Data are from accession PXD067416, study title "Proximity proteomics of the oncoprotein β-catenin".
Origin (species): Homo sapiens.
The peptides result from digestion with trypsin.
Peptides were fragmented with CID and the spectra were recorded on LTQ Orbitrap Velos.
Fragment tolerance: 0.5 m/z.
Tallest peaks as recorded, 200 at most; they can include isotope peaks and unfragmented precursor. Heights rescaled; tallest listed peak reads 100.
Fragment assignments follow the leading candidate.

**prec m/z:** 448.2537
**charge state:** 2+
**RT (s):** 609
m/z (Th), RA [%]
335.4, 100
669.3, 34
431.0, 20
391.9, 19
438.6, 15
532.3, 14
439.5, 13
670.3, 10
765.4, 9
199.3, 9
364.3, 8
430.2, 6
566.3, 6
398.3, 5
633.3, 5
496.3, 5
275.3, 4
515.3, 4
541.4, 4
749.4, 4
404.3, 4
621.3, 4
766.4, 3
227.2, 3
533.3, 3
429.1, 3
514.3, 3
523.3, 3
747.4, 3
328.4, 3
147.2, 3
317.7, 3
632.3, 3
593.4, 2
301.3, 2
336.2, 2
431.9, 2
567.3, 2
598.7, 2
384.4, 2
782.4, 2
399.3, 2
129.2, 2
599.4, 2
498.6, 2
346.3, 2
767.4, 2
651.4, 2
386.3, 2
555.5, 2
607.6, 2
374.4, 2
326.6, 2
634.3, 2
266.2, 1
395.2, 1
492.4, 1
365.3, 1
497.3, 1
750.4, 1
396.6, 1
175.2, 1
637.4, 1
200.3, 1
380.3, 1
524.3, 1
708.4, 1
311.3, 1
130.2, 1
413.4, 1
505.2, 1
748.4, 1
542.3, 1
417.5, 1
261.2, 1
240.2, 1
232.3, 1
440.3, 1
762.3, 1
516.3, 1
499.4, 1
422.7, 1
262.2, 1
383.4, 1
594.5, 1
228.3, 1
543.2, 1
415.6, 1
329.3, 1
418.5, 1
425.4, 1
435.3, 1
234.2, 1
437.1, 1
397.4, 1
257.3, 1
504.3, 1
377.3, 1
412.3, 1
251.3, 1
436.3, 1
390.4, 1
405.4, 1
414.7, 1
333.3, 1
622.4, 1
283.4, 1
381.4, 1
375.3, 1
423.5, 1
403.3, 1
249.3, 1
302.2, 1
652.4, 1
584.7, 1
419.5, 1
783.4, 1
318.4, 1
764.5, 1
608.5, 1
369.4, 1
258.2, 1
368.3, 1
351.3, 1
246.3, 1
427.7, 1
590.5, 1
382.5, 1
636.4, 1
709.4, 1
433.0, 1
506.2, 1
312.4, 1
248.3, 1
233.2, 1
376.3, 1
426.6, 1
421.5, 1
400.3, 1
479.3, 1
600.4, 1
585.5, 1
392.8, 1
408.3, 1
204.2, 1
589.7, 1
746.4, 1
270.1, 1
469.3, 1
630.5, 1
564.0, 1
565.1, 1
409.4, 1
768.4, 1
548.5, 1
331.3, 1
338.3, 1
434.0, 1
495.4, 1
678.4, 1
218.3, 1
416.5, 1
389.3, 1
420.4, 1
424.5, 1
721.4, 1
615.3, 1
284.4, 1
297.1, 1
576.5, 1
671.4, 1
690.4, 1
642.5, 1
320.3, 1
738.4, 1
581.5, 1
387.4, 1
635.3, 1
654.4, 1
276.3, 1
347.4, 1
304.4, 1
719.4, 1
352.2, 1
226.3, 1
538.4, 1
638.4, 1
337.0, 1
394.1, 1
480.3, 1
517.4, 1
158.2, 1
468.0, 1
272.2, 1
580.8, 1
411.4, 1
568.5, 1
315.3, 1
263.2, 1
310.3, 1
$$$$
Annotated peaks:
m/z 335.4: y6(2+)
m/z 669.3: y6
m/z 391.9: y7(2+)
m/z 532.3: y5
m/z 670.3: y6 M+1
m/z 765.4: y7-NH3
m/z 199.3: a2
m/z 364.3: b3
m/z 275.3: y3
m/z 515.3: y5-NH3
m/z 749.4: b7
m/z 404.3: y4
m/z 621.3: b5
m/z 766.4: y7-NH3 M+1
m/z 227.2: b2
m/z 533.3: y5 M+1
m/z 514.3: y5-H2O
m/z 147.2: y1
m/z 593.4: a5
m/z 365.3: b3 M+1
m/z 750.4: b7 M+1
m/z 516.3: y5-NH3 M+1
m/z 405.4: y4 M+1
m/z 622.4: b5 M+1
Interpretation: LLHQEGAK [99%]
Formula: C39H66N12O12; Theoretical neutral mass: 894.4923 Da; Precursor error: +0.6 ppm; Explained intensity: 51%; Organism: Homo sapiens; Neutral mass: 894.493 Da; Peptide ends: one end was not made by the enzyme; Residues whose order the peaks leave open: G6-A7